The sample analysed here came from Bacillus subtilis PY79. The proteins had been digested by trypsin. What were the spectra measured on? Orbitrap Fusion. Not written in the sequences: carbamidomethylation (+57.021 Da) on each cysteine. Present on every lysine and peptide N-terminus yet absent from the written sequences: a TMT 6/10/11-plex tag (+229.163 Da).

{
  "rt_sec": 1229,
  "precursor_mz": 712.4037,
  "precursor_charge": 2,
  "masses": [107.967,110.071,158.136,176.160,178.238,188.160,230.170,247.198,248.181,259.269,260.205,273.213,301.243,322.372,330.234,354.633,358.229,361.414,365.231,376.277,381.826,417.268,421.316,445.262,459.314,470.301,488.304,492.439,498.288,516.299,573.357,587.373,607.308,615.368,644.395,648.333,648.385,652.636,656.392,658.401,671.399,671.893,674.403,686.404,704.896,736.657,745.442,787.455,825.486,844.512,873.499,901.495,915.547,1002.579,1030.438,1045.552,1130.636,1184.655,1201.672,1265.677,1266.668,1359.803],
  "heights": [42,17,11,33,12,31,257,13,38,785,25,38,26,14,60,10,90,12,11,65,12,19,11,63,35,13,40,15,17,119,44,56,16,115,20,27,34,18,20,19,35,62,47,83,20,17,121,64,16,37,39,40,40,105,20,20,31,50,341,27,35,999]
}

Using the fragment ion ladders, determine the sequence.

The precursor, m/z 712.4037 with charge state 2+, has neutral mass 1422.793 Da.

b series | from N-terminus | start H+ (1.007):
b1 358.229: +357.222 = Q with the terminal +229.16
b2 445.262: +87.033 = S
b3 516.299: +71.037 = A
b4 615.368: +99.069 = V
b5 686.404: +71.036 = A
b6 787.455: +101.051 = T
b7 901.495: +114.040 = N
Between the last b ion and the whole peptide (MH+ - H2O): 504.29 = a gap that could be K(+229.16) + M(+15.99)

Putting the steps together: QSAVATN[504.29 Da]. This is not a full sequence.

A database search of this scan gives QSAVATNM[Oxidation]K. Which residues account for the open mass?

M[Oxidation]K[TMT6plex] weighs 504.293, for the gap of 504.29.
Calculated mass 1422.791 Da; observed 1422.793 Da.

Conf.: high, 99%
Fragment annotation: {"230.170": "tag ion", "330.234": "a1", "358.229": "b1", "376.277": "y1", "417.268": "a2", "445.262": "b2", "459.314": "y2-CH4SO", "488.304": "a3", "498.288": "b3-H2O", "516.299": "b3", "573.357": "y3-CH4SO", "587.373": "a4", "615.368": "b4", "674.403": "y4-CH4SO", "686.404": "b5", "745.442": "y5-CH4SO", "787.455": "b6", "844.512": "y6-CH4SO", "873.499": "a7", "901.495": "b7", "915.547": "y7-CH4SO", "1002.579": "y8-CH4SO"}